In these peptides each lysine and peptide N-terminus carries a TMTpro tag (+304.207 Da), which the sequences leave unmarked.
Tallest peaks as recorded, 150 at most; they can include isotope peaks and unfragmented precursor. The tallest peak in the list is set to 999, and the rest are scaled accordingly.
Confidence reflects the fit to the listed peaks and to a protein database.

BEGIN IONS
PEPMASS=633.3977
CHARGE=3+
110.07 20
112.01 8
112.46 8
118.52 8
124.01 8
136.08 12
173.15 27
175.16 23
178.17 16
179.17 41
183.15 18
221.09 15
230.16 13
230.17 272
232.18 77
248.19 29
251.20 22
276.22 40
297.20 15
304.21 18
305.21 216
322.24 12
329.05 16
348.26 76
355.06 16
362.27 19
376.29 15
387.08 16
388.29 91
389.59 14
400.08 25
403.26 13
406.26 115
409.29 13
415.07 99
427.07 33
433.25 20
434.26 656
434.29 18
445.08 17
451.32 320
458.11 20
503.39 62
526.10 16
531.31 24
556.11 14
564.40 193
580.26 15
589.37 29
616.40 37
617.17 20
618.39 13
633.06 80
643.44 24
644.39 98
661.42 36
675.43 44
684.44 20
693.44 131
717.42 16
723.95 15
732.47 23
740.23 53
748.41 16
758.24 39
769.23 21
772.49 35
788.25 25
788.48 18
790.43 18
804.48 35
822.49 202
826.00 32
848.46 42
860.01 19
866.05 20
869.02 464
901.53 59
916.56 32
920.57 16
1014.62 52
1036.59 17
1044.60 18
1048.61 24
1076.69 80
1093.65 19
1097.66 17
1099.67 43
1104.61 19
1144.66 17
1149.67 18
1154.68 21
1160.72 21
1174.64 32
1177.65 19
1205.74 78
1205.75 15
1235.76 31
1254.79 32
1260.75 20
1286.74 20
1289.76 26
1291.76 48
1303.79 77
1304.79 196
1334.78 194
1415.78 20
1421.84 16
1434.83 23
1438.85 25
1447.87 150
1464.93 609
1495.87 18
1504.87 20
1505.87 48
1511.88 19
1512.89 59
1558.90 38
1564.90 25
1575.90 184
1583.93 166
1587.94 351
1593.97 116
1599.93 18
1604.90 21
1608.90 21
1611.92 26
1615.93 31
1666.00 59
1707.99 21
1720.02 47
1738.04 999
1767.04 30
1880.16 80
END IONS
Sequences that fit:
1. EPIKEELK (confidence 0.99)
Modified residues: only the fixed ones; Calculated mass: 1897.1706 Da; Mass error: +0.4 ppm; Cleavages seen: 7 of 7; Measured neutral mass: 1897.171 Da; Order not shown by the fragments: none
Fragment matches:
305.21,intact tag
406.26,a1
434.26,b1
434.29,y1-NH3
451.32,y1
531.31,b2
564.40,y2
616.40,a3
643.44,internal-PIK
644.39,b3
675.43,y3-H2O
684.44,y6^2
693.44,y3
772.49,internal-PIKE
804.48,y4-H2O
822.49,y4
901.53,internal-PIKEE
1014.62,internal-PIKEEL
1076.69,b4
1205.74,b5
1254.79,y5
1334.78,b6
1447.87,b7
1464.93,y7

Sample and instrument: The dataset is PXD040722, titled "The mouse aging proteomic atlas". The sample was sourced from Mus musculus. Recorded for this sample: strain: C57BL/6J; genotype: wild type; mixed in run: ages 6, 15, 24 and 30 months. The protease here was trypsin. Instrument for these spectra: Orbitrap Fusion Lumos.